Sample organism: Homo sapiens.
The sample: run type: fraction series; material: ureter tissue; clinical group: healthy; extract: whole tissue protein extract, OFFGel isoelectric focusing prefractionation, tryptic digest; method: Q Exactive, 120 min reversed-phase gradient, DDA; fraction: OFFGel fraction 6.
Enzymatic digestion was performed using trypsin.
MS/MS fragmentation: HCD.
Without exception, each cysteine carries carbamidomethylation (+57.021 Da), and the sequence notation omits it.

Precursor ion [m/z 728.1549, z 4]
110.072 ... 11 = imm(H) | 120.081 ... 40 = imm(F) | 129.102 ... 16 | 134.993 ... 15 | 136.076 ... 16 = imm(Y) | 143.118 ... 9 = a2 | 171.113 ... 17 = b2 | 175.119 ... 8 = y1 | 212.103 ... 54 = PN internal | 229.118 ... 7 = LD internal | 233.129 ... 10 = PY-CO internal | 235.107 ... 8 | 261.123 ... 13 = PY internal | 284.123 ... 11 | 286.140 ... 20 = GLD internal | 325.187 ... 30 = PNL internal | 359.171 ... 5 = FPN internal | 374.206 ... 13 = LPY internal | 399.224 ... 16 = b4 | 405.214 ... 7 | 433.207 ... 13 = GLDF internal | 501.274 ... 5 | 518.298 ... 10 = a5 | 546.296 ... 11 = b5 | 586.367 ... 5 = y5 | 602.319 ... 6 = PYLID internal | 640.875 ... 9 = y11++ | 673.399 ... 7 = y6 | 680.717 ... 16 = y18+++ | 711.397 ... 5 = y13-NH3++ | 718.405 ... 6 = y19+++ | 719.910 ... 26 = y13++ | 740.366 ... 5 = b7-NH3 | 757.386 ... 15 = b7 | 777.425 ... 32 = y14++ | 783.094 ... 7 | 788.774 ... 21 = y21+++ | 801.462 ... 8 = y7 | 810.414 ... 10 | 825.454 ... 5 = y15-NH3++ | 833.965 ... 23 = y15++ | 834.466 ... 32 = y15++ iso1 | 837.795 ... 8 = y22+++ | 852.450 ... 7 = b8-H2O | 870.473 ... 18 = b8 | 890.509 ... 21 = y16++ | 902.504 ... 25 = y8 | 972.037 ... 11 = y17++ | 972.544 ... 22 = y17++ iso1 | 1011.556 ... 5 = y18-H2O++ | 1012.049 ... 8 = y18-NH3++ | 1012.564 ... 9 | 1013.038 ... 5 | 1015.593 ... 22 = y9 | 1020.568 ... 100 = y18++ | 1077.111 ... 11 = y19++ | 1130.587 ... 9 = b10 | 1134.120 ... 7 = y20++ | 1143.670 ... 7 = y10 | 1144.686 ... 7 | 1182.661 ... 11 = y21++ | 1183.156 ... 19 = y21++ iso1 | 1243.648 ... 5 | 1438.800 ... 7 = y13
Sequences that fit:
  LGLDFPNLPYLIDGTHKITQSNAILR (prob. 0.99)
Modifications: none | Calculated mass: 2908.5811 Da | Precursor mass error: +3.2 ppm | Share of listed intensity explained: 89% | Bond coverage: 19 of 25 | Taxon: Homo sapiens | Precursor neutral mass: 2908.590 Da